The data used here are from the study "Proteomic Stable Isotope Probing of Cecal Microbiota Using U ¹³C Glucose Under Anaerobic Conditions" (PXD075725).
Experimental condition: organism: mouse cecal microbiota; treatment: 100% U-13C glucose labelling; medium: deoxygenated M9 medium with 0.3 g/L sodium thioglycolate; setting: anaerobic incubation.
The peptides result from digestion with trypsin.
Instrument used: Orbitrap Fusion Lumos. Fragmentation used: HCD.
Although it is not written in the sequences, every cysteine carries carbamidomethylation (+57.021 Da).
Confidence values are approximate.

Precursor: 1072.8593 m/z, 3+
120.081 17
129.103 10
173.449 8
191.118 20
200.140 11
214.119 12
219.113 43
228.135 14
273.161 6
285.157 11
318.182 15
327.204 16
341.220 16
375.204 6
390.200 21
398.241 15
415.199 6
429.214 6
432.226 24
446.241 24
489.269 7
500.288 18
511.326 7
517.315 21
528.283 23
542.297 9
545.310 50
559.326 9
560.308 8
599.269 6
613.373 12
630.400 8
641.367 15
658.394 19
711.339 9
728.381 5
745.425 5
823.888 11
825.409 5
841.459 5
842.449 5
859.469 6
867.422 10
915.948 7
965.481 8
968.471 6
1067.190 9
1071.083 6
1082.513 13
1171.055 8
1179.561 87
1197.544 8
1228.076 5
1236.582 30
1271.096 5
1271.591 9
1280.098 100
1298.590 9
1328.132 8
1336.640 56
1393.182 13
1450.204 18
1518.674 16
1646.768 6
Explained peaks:
immonium F: 120.081
y1-H2O: 129.103
a2: 191.118
int. NL-CO: 200.140
int. VN: 214.119
b2: 219.113
int. NL: 228.135
int. AVN: 285.157
b3: 318.182
int. VNL: 327.204
int. NLI: 341.220
y3: 390.200
int. AVNL: 398.241
b4-NH3: 415.199
b4: 432.226
y4: 489.269
a5: 517.315
b5-NH3: 528.283
y5-H2O: 542.297
b5: 545.310
y5: 560.308
y11++: 599.269
a6: 630.400
b6-NH3: 641.367
b6: 658.394
b7: 745.425
y15++: 823.888
b8-H2O: 841.459
b8-NH3: 842.449
b8: 859.469
y8: 867.422
y17++: 915.948
y18++: 965.481
y9: 968.471
p-NH3+++: 1067.190
y10: 1082.513
y22-NH3++: 1171.055
y22++: 1179.561
y11: 1197.544
y23-NH3++: 1228.076
y23++: 1236.582
y24-H2O++: 1271.096
y24-NH3++: 1271.591
y24++: 1280.098
y12: 1298.590
y25-NH3++: 1328.132
y25++: 1336.640
y26++: 1393.182
y27++: 1450.204
y14: 1518.674
y15: 1646.768
Suggested sequence: FAVNLISNPDTDVAIKGYTDNTGSYAVNEK, 99%
Modifications: none
Formula: C141H218N36O50
Calculated monoisotopic mass: 3215.5623 Da
Precursor error: -1.9 ppm
Explained intensity: 88%
Cleavages seen: 19 of 29
Neutral mass: 3215.556 Da